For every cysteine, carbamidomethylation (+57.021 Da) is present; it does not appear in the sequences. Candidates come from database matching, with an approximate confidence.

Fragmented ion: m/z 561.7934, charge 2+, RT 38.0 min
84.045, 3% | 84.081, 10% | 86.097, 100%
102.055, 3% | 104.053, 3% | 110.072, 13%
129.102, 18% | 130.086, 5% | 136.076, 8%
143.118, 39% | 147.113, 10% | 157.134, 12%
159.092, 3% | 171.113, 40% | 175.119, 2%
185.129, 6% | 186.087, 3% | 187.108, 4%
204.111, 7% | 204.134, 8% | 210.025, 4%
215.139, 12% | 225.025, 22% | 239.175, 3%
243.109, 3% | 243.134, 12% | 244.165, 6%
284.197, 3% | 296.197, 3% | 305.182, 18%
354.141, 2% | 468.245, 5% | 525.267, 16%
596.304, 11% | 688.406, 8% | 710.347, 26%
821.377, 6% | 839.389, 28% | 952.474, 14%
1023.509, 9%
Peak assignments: 84.05 (E-H2O immonium), 84.08 (K-NH3 immonium), 86.10 (L/I immonium), 102.06 (E immonium), 129.10 (y1-H2O), 130.09 (y1-NH3), 136.08 (Y immonium), 143.12 (a2), 147.11 (y1), 157.13 (internal AI-CO), 171.11 (b2), 185.13 (internal AI), 186.09 (internal NA), 187.11 (y2-NH3), 204.13 (y2), 215.14 (internal IE-CO), 243.11 (internal NAG), 243.13 (internal IE), 284.20 (b3), 305.18 (y3), 468.25 (y4), 525.27 (y5), 596.30 (y6), 710.35 (y7), 821.38 (y8-H2O), 839.39 (y8), 952.47 (y9), 1023.51 (y10)
Proposed peptides:
1. VAIENAGYTGK [99%]
Formula: C49H79N13O17
Calculated monoisotopic mass: 1121.5717 Da
Matched intensity: 85%
Precursor neutral mass: 1121.572 Da
Order not shown by the fragments: none

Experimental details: Proteolysis: trypsin. MS/MS acquired on Q Exactive.